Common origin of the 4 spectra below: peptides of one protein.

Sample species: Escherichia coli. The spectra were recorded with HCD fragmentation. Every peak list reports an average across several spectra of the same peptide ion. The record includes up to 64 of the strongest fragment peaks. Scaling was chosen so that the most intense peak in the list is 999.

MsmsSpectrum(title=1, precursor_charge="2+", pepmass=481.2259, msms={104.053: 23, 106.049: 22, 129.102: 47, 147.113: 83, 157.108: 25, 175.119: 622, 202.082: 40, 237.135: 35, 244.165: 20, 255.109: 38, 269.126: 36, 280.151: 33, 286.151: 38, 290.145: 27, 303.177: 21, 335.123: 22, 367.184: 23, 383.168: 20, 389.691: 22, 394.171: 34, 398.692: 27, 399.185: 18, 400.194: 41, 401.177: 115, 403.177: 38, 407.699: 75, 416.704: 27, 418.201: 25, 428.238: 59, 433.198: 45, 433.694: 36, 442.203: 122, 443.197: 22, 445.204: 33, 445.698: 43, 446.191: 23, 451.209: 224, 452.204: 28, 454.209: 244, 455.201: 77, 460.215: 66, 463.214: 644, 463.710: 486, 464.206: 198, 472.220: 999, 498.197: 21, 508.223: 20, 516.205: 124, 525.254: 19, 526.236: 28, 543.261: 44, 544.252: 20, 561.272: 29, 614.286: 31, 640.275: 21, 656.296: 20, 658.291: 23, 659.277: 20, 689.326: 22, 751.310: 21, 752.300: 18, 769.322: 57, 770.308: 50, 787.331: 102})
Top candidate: ERDDRDR [high, 99%]
Assignments:
y1: 175.12
y2: 290.15
y4: 561.27
y6^2: 416.70
b2: 286.15
b3: 401.18
b4: 516.21
b6: 787.33
b6^2: 394.17
y1-18: 157.11
y3-18: 428.24
y4-18: 543.26
y5-18: 658.29
y5-17: 659.28
y6-18^2: 407.70
b2-17: 269.13
b3-18: 383.17
b4-18: 498.20
b6-18: 769.32
b6-17: 770.31
parent-18^2: 472.22

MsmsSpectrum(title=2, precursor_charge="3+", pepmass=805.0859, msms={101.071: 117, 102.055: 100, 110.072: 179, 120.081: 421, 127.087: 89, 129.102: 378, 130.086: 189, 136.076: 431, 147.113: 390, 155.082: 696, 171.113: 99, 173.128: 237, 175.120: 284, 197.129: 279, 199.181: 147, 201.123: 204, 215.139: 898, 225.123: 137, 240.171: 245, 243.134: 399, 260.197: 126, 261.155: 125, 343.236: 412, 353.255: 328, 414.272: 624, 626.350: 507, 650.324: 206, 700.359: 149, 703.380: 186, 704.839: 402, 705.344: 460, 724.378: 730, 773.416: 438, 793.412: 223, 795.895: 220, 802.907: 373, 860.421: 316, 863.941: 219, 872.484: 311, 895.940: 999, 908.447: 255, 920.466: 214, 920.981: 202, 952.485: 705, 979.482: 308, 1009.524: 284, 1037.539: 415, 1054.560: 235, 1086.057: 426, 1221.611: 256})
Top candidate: ELPGLIADGRDM(ox)GTVVFPDAPVK [high, 99%]
Assignments:
y1: 147.11
y3: 343.24
y4: 414.27
y6: 626.35
y7: 773.42
y8: 872.48
y15^2: 802.91
y16^2: 860.42
y17^2: 895.94
y18^2: 952.49
y20^2: 1037.54
y21^2: 1086.06
y21^3: 724.38
b2: 243.13
y1-18: 129.10
y1-17: 130.09
y17-64^2: 863.94
b2-18: 225.12
a1: 102.06
a2: 215.14
int PG-28: 127.09
int PG: 155.08
int GL: 171.11
int TV-28: 173.13
int PV: 197.13
int TV: 201.12
imm(F): 120.08

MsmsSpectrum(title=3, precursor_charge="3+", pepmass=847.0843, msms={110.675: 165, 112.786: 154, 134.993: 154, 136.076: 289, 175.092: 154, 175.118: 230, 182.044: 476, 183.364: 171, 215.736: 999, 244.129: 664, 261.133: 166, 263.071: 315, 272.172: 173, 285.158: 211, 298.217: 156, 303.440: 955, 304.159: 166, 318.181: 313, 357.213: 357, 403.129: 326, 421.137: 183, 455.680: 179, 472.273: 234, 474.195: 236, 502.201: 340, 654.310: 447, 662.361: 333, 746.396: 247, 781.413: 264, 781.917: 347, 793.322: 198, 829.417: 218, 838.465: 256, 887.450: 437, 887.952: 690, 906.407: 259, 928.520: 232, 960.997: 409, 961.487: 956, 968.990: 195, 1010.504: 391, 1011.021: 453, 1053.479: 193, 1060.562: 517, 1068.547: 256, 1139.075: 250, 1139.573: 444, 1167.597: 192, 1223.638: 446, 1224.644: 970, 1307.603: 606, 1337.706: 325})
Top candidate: DM(ox)GTVVFPDAPVKIFLDASSEER [high, 99%]
Assignments:
y1: 175.12
y2: 304.16
y7: 793.32
y8: 906.41
y9: 1053.48
y14^2: 781.41
y16^2: 887.45
y17^2: 961.00
y21^2: 1139.08
b2: 263.07
b4: 421.14
b19^2: 1010.50
b4-18: 403.13
b5-18: 502.20
int GTVV: 357.21
y14^2 isotope: 781.92
y16^2 isotope: 887.95
b19^2 isotope: 1011.02
y21^2 isotope: 1139.57

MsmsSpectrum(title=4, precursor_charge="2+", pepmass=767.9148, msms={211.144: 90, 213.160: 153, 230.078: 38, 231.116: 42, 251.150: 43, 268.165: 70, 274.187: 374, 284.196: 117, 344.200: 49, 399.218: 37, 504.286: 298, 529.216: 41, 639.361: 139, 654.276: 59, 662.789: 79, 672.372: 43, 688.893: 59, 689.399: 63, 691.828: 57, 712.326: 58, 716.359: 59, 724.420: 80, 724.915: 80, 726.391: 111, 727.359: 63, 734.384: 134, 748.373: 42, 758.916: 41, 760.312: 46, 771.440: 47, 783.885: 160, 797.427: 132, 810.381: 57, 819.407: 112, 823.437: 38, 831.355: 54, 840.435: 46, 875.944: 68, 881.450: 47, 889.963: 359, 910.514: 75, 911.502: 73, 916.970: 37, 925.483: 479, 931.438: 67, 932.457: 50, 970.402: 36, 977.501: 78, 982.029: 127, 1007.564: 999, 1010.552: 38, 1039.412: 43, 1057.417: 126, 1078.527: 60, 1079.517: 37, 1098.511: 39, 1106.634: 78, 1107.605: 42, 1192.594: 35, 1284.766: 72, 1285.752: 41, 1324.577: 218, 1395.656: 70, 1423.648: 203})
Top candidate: EDALVPLASHLDVR [high, 99%]
Assignments:
y2: 274.19
y5: 639.36
y6: 726.39
y7: 797.43
y7^2: 399.22
y8: 910.51
y9: 1007.56
y9^2: 504.29
y10: 1106.63
parent-18^2: 758.92
int ALV: 284.20
y8 isotope: 911.50

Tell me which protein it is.
Cytidylate kinase (cmk, P0A6I0).

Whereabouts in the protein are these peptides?
EDALVPLASHLDVR (57-70), ELPGLIADGRDMGTVVFPDAPVK (122-144), DMGTVVFPDAPVKIFLDASSEER (132-154), ERDDRDR (180-186).

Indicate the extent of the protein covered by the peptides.
24%, that is 54 of 227 residues.